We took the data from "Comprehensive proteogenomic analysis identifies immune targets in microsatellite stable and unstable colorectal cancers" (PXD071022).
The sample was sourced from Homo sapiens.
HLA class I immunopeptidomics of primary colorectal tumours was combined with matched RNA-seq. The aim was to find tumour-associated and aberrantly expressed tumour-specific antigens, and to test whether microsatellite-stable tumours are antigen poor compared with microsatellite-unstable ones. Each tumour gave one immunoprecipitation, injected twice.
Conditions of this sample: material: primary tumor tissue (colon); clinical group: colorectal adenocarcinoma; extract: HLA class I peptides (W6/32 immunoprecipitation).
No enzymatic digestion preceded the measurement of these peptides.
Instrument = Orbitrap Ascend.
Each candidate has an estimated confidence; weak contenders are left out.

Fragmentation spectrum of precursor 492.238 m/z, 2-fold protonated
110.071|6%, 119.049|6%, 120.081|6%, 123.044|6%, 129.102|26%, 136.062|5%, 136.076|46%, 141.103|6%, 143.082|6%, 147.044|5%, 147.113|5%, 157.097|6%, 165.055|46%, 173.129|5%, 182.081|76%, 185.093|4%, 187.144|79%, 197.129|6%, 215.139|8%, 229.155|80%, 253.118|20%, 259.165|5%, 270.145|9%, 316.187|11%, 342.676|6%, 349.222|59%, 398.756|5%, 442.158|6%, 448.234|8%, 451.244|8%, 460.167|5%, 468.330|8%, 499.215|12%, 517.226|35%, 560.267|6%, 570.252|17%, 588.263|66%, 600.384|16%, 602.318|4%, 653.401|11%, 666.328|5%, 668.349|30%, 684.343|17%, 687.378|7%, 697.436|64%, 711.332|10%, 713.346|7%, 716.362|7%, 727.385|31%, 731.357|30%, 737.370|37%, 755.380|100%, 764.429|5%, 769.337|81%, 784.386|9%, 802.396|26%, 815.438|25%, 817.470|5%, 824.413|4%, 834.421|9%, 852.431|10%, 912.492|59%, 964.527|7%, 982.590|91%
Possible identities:
* TIKDGSEAY - confident, 99%
Formula: C42H66N10O17 | Theoretical neutral mass: 982.4607 Da | Cleavages seen: 4 of 8 | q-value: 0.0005 | Organism: Homo sapiens | Stretches of unproven order: T1-I2, K3-S6
Peak annotations: 136.076: immonium Y, 182.081: y1, 187.144: a2, 197.129: b2-18, 215.139: b2, 253.118: y2, 602.318: b6, 713.346: b7-18, 731.357: b7, 769.337: y7, 784.386: b8-18, 802.396: b8
Probable second peptide in the scan: APQRSQSPL/2 at m/z 492.27, with 229.155: y2, 316.187: y3, 668.349: b6, 687.378: y6, 755.380: b7, 815.438: y7, 852.431: b8, 912.492: y8